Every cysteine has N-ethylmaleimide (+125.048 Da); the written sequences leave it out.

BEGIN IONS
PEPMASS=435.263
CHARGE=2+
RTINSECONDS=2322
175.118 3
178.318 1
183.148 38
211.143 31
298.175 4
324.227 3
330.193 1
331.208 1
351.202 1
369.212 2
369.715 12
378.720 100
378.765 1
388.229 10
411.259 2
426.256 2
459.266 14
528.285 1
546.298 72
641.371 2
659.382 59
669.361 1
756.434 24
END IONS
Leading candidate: LPLSAGGVR
Conf.: 99%
Mods: none | Molecular formula: C38H68N12O11 | Backbone bonds with an ion: 7 of 8 | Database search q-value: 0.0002 | Stretches of unproven order: G7-V8
Peak labels: y1 at 175.118, a2 at 183.148, b2 at 211.143, int PLS at 298.175, b3 at 324.227, y7²⁺ at 330.193, y3 at 331.208, int PLSA at 369.212, y8-H2O²⁺ at 369.715, y8²⁺ at 378.720, y4 at 388.229, b4 at 411.259, precursor-H2O²⁺ at 426.256, y5 at 459.266, y6-H2O at 528.285, y6 at 546.298, y7-H2O at 641.371, y7 at 659.382, y8 at 756.434

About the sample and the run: Species in the dataset: Yarrowia lipolytica and Rhodotorula toruloides. Sample details: strain: IFO0880; material: cells; method: label-free data-dependent acquisition, Orbitrap Fusion Lumos. The protease here was trypsin. Fragmented by HCD.